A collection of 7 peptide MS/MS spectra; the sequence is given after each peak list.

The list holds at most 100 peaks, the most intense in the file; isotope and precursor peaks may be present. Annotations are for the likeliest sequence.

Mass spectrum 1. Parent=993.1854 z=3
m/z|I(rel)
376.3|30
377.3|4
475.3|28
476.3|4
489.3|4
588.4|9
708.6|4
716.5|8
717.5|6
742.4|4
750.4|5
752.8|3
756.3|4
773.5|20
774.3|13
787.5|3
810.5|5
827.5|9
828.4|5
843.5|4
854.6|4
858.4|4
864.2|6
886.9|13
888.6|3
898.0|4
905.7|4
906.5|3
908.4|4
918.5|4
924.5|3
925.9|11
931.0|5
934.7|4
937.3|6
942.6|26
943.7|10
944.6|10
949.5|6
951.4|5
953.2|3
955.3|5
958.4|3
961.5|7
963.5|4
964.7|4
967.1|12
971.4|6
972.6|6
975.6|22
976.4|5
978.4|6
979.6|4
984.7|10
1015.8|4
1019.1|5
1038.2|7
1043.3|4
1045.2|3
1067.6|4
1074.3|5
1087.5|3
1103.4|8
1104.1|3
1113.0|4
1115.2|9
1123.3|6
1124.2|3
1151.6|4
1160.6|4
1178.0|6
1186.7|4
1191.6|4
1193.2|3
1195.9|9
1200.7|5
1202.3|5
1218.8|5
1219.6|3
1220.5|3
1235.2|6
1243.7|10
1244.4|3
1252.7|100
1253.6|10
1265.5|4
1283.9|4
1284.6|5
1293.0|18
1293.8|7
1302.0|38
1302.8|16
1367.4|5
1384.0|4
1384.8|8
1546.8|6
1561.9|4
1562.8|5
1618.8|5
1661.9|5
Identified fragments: {"376.3": "y1", "475.3": "y2", "588.4": "y3", "716.5": "y4", "773.5": "y5", "1015.8": "y7", "854.6": "y13^2+", "827.5": "b8", "942.6": "b9", "1546.8": "b14", "1103.4": "b20^2+", "1195.9": "b22^2+", "1302.0": "b24^2+", "810.5": "b8-NH3", "924.5": "b9-H2O", "377.3": "y1 M+1", "476.3": "y2 M+1", "828.4": "b8 M+1", "943.7": "b9 M+1"}
Candidate sequences:
1) TVTLQGNLDPC[Carbamidomethyl]ALYASEEEIGQLVK[TMT6plex], near certain
Modified residues: carbamidomethylation on C11 and a TMT 6/10/11-plex tag on K25
Chemical formula: C127[13C]4H214N31[15N]O44S
Calculated mass: 2976.5317 Da

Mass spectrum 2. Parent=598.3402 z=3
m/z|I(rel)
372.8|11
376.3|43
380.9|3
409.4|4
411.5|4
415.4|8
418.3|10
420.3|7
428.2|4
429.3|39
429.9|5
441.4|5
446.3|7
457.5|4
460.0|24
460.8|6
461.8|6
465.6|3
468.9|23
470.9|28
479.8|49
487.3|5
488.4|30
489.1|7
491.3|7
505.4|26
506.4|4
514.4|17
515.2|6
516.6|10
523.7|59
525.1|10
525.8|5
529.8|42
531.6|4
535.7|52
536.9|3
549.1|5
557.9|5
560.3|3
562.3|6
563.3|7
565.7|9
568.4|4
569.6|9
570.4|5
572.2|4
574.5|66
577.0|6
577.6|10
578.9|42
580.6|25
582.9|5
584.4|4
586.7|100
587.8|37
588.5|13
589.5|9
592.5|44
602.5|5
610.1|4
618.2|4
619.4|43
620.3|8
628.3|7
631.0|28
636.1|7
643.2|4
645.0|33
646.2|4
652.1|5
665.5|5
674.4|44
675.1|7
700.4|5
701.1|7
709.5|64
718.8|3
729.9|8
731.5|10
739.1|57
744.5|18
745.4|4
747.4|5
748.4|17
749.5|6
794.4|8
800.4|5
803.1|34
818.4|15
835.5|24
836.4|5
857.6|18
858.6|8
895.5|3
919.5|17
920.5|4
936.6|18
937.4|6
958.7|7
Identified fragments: {"376.3": "y1", "505.4": "y2", "619.4": "y3", "748.4": "y4", "835.5": "y5", "418.3": "y5^2+", "936.6": "y6", "468.9": "y6^2+", "574.5": "b3", "744.5": "b5", "372.8": "b5^2+", "857.6": "b6", "429.3": "b6^2+", "958.7": "b7", "479.8": "b7^2+", "523.7": "b8^2+", "645.0": "b10^2+", "709.5": "b11^2+", "487.3": "y2-H2O", "488.4": "y2-NH3", "818.4": "y5-NH3", "919.5": "y6-NH3", "470.9": "b7-H2O^2+", "514.4": "b8-H2O^2+", "592.5": "prec-H2O^3+", "506.4": "y2 M+1", "620.3": "y3 M+1", "745.4": "b5 M+1", "749.5": "y4 M+1", "836.4": "y5 M+1", "858.6": "b6 M+1", "920.5": "y6-NH3 M+1", "937.4": "y6 M+1"}
Candidate sequences:
1) K[TMT6plex]SEGLITSENEK[TMT6plex], very likely
2) [TMT6plex]-KSEGLITSENEK[TMT6plex], long shot
Modified residues: a TMT 6/10/11-plex tag on K1 and a TMT 6/10/11-plex tag on K12
Chemical formula: C71[13C]8H135N17[15N]2O27
Calculated mass: 1791.9984 Da

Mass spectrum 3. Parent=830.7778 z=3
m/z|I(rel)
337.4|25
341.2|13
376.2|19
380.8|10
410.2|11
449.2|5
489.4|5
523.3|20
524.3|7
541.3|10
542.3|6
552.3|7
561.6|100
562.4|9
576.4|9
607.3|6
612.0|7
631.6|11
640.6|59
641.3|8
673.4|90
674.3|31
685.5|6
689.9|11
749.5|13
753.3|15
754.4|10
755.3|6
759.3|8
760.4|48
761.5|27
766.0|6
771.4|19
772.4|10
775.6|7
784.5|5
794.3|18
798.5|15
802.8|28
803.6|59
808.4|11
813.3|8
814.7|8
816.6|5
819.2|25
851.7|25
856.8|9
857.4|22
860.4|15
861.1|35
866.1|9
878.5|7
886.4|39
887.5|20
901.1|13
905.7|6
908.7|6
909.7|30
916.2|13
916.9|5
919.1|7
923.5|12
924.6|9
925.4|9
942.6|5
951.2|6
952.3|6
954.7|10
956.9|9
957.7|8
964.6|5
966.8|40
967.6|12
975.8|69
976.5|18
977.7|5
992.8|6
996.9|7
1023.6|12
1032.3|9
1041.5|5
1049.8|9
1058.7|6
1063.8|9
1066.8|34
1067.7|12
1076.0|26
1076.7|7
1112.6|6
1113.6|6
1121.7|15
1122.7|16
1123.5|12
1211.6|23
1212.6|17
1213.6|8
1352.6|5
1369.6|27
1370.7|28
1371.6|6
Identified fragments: {"376.2": "y1", "489.4": "y2", "576.4": "y3", "673.4": "y4", "337.4": "y4^2+", "760.4": "y5", "380.8": "y5^2+", "923.5": "y6", "1121.7": "y8", "561.6": "y8^2+", "612.0": "y9^2+", "640.6": "y10^2+", "689.9": "y11^2+", "802.8": "y13^2+", "860.4": "y14^2+", "975.8": "y16^2+", "1032.3": "y17^2+", "341.2": "b3", "541.3": "b5", "771.4": "b7", "886.4": "b8", "1112.6": "b10", "1211.6": "b11", "1369.6": "b13", "685.5": "b13^2+", "784.5": "b15^2+", "866.1": "b16^2+", "909.7": "b17^2+", "410.2": "b4-H2O", "523.3": "b5-H2O", "1352.6": "b13-NH3", "674.3": "y4 M+1", "761.5": "y5 M+1", "772.4": "b7 M+1", "887.5": "b8 M+1", "924.6": "y6 M+1", "1212.6": "b11 M+1", "1370.7": "b13 M+1"}
Candidate sequences:
1) NLLSITEDPEVGTPTYSPSLK[TMT6plex], near certain
Modified residues: a TMT 6/10/11-plex tag on K21
Chemical formula: C108[13C]4H181N24[15N]O38
Calculated mass: 2489.3104 Da

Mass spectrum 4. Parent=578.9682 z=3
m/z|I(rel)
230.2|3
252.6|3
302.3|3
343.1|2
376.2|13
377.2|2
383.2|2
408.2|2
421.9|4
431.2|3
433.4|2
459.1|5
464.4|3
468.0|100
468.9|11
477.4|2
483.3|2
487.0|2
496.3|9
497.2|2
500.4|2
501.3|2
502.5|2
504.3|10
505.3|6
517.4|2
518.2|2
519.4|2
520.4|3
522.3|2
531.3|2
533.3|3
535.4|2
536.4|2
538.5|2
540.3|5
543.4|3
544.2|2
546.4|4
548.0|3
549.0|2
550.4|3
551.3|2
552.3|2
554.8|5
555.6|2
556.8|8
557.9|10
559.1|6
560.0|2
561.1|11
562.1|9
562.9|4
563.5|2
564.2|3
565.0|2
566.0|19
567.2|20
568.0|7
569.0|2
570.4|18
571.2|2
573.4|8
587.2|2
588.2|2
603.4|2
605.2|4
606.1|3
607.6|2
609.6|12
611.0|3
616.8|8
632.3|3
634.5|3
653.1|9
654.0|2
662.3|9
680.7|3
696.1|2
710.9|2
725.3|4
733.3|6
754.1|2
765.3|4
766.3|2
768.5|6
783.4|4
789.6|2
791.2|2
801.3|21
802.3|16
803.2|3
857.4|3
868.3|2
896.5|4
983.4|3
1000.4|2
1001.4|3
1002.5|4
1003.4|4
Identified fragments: {"376.2": "y1", "504.3": "y2", "603.4": "y3", "468.0": "y6^2+", "566.0": "y8^2+", "609.6": "y9^2+", "653.1": "y10^2+", "431.2": "b5", "518.2": "b6", "605.2": "b7", "801.3": "b9", "567.2": "b12^2+", "616.8": "b13^2+", "556.8": "y8-H2O^2+", "557.9": "b12-H2O^2+", "377.2": "y1 M+1"}
Candidate sequences:
1) SAQGSSSPVPSM[Oxidation]VQK[TMT6plex], near certain
Modified residues: oxidation on M12 and a TMT 6/10/11-plex tag on K15
Chemical formula: C69[13C]4H124N19[15N]O26S
Calculated mass: 1733.8821 Da

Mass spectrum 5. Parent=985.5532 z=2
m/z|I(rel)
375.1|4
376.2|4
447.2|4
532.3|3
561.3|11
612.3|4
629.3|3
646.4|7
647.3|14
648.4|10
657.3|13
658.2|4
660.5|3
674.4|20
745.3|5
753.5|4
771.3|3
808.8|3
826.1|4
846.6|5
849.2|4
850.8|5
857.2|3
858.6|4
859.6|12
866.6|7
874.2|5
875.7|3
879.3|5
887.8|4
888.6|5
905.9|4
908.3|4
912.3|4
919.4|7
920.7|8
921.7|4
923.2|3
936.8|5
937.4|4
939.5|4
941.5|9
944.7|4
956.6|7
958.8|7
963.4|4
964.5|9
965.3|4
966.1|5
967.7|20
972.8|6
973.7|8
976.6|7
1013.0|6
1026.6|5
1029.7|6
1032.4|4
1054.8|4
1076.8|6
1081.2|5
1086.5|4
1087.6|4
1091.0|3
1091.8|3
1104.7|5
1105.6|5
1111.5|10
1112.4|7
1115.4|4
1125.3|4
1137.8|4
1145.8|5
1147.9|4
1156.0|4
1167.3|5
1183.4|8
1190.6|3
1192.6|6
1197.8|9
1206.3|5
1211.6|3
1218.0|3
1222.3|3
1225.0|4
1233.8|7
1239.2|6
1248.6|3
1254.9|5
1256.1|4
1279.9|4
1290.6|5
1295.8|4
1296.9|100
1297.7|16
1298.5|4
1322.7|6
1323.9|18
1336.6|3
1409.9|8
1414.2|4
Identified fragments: {"1029.7": "y6", "1296.9": "y9", "1409.9": "y10", "561.3": "b4", "674.4": "b5", "941.5": "b8", "1104.7": "b9", "657.3": "b5-NH3", "1087.6": "b9-NH3", "658.2": "b5-NH3 M+1", "1297.7": "y9 M+1"}
Candidate sequences:
1) FLNWIPLGYIFETK[TMT6plex], near certain
Modified residues: a TMT 6/10/11-plex tag on K14
Chemical formula: C96[13C]4H145N18[15N]O22
Calculated mass: 1969.0916 Da

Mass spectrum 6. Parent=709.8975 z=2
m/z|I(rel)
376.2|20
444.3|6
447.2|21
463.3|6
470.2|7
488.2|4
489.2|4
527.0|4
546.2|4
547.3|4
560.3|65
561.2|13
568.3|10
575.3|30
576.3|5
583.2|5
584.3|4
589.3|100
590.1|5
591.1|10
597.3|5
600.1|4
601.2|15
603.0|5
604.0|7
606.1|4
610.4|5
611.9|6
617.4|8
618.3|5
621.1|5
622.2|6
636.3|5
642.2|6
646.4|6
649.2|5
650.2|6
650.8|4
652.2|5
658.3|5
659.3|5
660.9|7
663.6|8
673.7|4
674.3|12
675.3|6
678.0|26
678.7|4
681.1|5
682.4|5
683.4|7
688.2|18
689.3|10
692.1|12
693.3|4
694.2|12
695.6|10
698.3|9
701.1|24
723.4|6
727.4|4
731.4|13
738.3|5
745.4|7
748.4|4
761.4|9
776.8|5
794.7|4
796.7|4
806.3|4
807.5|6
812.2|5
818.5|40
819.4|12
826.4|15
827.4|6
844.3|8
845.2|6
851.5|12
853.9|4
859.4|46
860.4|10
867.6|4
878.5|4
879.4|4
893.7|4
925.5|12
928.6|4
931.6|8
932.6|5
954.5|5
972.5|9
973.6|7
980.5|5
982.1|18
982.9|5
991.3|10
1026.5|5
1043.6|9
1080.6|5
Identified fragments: {"376.2": "y1", "447.2": "y2", "575.3": "y3", "674.3": "y4", "761.4": "y5", "818.5": "y6", "931.6": "y7", "488.2": "b5", "601.2": "b6", "658.3": "b7", "745.4": "b8", "844.3": "b9", "972.5": "b10", "1043.6": "b11", "470.2": "b5-H2O", "583.2": "b6-H2O", "826.4": "b9-H2O", "954.5": "b10-H2O", "1026.5": "b11-NH3", "701.1": "prec-H2O^2+", "576.3": "y3 M+1", "675.3": "y4 M+1", "819.4": "y6 M+1", "827.4": "b9-H2O M+1", "932.6": "y7 M+1", "973.6": "b10 M+1"}
Candidate sequences:
1) MGADLLGSVQAK[TMT6plex], near certain
Modified residues: a TMT 6/10/11-plex tag on K12
Chemical formula: C58[13C]4H108N15[15N]O19S
Calculated mass: 1417.7802 Da

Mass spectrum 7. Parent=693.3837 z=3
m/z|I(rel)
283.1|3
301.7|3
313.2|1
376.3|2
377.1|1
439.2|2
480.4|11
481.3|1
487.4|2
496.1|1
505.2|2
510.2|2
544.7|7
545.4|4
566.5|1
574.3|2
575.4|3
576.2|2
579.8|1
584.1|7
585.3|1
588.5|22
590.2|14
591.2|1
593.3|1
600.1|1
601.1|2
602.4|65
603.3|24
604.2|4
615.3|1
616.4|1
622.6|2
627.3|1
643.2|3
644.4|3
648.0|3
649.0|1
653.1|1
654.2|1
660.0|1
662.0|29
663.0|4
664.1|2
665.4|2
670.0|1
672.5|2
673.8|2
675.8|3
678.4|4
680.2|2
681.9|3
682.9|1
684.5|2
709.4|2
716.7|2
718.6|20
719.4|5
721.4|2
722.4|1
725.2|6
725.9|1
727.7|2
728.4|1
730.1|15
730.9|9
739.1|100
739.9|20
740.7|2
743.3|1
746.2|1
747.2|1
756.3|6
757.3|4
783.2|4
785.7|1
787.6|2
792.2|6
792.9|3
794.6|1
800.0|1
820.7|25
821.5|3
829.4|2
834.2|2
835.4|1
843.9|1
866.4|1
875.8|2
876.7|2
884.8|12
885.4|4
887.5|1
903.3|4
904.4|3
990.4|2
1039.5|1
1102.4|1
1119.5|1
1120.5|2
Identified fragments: {"376.3": "y1", "602.4": "y3", "480.4": "y4^2+", "588.5": "y6^2+", "662.0": "y7^2+", "718.6": "y8^2+", "792.2": "y9^2+", "820.7": "y10^2+", "884.8": "y11^2+", "590.2": "y11^3+", "439.2": "b3", "643.2": "b5", "756.3": "b6", "903.3": "b7", "739.1": "b10^2+", "885.4": "b7-H2O", "730.1": "b10-H2O^2+", "283.1": "a2", "603.3": "y3 M+1", "904.4": "b7 M+1"}
Candidate sequences:
1) FYQGFLFSEK[TMT6plex]PEK[TMT6plex], near certain
Modified residues: a TMT 6/10/11-plex tag on K10 and a TMT 6/10/11-plex tag on K13
Chemical formula: C95[13C]8H150N18[15N]2O25
Calculated mass: 2077.1290 Da

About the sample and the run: Sample: Homo sapiens. Chemoproteomic target identification for a tau-aggregate clearing compound: SH-SY5Y cells were treated with photoaffinity/alkyne probe compounds with or without excess competitor compound, and probe-labelled proteins were enriched and quantified by TMT multiplexing. The study aims to find the protein targets (e.g. ER thioredoxin-domain proteins) that mediate tau aggregate clearance. Experimental condition: strain: SH-SY5Y; material: cell lysate; extract: streptavidin enrichment of probe-labelled proteins. Digest: trypsin. Fragmentation by CID; spectra measured on Orbitrap Fusion Lumos. Fragment m/z values are accurate only to about 0.5.